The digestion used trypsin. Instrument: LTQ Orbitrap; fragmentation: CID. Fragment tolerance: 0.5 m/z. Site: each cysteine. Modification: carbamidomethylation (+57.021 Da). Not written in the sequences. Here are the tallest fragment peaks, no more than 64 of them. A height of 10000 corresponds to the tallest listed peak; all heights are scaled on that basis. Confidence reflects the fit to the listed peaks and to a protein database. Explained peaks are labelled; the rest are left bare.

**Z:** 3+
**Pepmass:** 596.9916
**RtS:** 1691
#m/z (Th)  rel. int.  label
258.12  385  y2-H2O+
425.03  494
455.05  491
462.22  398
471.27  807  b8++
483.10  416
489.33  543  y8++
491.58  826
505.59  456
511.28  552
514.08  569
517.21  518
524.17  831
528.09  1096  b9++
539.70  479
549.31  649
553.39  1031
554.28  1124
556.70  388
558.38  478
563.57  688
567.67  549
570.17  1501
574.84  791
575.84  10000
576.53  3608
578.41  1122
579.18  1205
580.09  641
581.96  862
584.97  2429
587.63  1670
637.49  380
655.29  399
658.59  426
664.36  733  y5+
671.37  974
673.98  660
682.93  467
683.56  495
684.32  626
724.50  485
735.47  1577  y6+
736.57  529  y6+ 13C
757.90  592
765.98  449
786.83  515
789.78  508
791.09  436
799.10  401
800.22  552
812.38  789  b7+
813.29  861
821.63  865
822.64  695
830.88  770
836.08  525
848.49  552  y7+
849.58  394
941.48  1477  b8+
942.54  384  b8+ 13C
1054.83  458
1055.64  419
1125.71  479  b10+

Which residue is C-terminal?
Residue: lysine (K).

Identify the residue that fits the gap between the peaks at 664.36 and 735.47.
The interval measures 71.11 and matches alanine (A), residue mass 71.04.

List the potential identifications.
LRQGVEEELAM[Oxidation]LKEK (confidence 99%)

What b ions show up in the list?
b7, b8, b9 and b10.

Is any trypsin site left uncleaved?
Missed after R2 and K13; count 2.

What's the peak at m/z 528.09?
You are looking at b9++ at m/z 528.09, which corresponds to the first 9 residues (LRQGVEEEL), charge 2+.